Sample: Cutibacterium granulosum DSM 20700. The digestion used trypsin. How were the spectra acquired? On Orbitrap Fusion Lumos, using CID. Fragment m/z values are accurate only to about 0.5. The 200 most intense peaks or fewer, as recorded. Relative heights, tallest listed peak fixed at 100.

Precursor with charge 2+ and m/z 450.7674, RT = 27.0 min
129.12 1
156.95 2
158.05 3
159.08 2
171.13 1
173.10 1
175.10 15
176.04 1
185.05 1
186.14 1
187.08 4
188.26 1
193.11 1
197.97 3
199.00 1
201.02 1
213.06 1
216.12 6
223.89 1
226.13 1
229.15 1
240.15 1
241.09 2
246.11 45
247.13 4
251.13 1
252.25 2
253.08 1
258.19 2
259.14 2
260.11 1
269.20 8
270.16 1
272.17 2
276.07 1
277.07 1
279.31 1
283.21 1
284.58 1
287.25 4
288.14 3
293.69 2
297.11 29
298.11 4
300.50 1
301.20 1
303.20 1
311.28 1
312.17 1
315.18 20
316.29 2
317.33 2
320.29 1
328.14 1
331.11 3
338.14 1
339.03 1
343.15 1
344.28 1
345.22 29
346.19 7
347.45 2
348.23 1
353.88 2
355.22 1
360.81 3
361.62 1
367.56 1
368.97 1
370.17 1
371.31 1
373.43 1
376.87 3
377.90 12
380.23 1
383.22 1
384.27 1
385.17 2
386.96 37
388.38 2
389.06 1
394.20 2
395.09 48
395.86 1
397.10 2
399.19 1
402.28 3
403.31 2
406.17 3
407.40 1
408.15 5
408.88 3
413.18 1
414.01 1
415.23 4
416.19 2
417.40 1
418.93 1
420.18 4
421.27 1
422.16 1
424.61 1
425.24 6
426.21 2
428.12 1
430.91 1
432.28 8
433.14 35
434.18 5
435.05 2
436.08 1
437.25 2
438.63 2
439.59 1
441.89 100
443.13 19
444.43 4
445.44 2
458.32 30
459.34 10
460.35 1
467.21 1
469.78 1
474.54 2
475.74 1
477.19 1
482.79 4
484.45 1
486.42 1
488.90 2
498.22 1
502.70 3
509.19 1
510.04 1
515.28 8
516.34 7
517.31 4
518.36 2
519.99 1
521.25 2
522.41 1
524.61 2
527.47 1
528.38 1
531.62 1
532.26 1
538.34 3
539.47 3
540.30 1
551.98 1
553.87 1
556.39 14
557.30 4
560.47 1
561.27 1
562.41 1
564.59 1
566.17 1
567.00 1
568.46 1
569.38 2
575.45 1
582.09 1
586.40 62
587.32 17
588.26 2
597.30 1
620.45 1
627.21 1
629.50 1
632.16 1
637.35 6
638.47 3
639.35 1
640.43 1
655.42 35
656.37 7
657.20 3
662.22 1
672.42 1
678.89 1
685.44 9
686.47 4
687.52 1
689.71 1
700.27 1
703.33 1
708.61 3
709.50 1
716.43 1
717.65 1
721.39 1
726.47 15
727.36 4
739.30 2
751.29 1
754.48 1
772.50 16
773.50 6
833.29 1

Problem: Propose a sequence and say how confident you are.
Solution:
1. GASVQLVAR (confident, 99%)

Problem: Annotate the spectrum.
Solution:
- parent-H2O^2, 441.89
- y5, 586.40
- y2, 246.11
- y7^2, 386.96
- b7, 655.42
- y4, 458.32
- b4-H2O, 297.11
- y3, 345.22
- b4, 315.18
- y5+i, 587.32
- y7, 772.50
- b8, 726.47
- y1, 175.10
- b6, 556.39
- y7-H2O^2, 377.90
- y4+i, 459.34
- y6, 685.44
- b7+i, 656.37
- b7-H2O, 637.35
- y7+i, 773.50
- b3, 216.12
- b5-H2O, 425.24
- a5, 415.23
- y6+i, 686.47
- b8+i, 727.36
- b6+i, 557.30
- b6-H2O, 538.34
- b7-H2O+i, 638.47

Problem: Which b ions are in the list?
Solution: b3, b4, b6, b7 and b8.

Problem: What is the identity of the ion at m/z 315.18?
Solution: m/z 315.18, ion b4, the first 4 residues (GASV), charge 1+.

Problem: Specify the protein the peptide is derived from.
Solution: Large ribosomal subunit protein uL2 (rplB, U1F6P6), residues 160 to 168; the same sequence is also encoded elsewhere (other genes: 1).

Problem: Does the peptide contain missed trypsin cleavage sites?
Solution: It has none.